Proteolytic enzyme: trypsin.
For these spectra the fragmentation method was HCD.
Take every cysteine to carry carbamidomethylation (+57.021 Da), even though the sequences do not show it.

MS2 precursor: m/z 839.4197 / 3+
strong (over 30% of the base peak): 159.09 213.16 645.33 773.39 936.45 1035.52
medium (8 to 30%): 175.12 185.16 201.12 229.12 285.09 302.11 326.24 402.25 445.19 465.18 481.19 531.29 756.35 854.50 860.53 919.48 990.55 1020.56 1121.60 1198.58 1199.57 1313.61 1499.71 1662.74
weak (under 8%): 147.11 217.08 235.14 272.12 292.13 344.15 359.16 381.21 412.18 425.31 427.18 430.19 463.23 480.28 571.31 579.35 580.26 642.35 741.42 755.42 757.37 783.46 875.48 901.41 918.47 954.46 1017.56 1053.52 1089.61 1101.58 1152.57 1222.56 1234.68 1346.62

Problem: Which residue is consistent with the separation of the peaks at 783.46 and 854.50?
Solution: The residue matching the gap of 71.04 is alanine (A), residue mass 71.04.

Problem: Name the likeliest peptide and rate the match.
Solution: VLLVSAEAAYWDYVYQNENLR
Certainty: 99%

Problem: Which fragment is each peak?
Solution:
imm W	159.09
y1	175.12
a2	185.16
b2	213.16
internal AEA	272.12
internal YQ	292.13
internal WD	302.11
b3	326.24
internal SAEA	359.16
y3	402.25
b4	425.31
internal YWD	465.18
y4	531.29
y5	645.33
y6	773.39
b8	783.46
b9	854.50
y7	936.45
b10	1017.56
y8	1035.52
y9	1198.58
y10	1313.61
y12	1662.74
Likely co-fragmented peptide: DIDTLTCPALVVFSK, charge 2, m/z 839.94; its peaks: y1 147.11, b2 229.12, b3 344.15, y3 381.21, b4 445.19, y4 480.28, y5 579.35, y8 860.53, y9 1020.56, y10 1121.60, y11 1234.68